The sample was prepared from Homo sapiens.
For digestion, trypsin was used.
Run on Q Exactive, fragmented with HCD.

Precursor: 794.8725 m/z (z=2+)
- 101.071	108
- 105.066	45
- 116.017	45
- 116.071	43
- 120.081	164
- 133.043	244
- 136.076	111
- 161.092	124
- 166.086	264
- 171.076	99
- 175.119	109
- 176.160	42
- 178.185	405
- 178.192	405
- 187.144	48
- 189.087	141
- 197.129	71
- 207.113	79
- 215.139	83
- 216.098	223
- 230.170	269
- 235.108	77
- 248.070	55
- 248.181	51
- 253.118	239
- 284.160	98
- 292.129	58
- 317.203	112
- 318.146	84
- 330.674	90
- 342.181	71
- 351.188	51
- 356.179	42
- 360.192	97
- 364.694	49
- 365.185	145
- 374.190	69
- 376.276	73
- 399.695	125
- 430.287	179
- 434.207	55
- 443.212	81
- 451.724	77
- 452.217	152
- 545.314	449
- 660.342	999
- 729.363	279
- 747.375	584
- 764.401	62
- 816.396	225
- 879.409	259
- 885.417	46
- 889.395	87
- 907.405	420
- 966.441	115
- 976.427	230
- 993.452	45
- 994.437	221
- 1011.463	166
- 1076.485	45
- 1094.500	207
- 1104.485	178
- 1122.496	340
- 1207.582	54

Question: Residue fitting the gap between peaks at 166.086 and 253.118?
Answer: The gap amounts to 87.032; the matching residue is serine (S) at residue mass 87.032.

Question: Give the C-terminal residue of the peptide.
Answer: Phenylalanine, written F.

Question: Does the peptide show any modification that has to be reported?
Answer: Yes - a TMT 6/10/11-plex tag on the N-terminus and carbamidomethylation on C6.

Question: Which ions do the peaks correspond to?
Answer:
imm Q	101.071
imm F	120.081
imm C(cam)	133.043
int. TS-CO	161.092
y1	166.086
int. TS-H2O	171.076
int. LT-CO	187.144
int. TS	189.087
int. LT-H2O	197.129
int. LT	215.139
int. SQ	216.098
intact tag	230.170
y2-H2O	235.108
int. SC[Carbamidomethyl]	248.070
y2	253.118
b1	317.203
b2	430.287
b3	545.314
b4	660.342
b5-H2O	729.363
b5	747.375
a6	879.409
b6-H2O	889.395
b6	907.405
a7	966.441
b7-H2O	976.427
b7	994.437
a8	1094.500
b8-H2O	1104.485
b8	1122.496

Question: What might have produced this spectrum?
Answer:
1) [TMT6plex]-SLDDSC[Carbamidomethyl]SQLTSF: 99%

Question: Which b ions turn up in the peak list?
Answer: b1, b2, b3, b4, b5, b6, b7 and b8.

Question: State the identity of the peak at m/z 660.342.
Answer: The annotation at m/z 660.342 is b4, which stands for the first 4 residues (SLDD), charge 1+.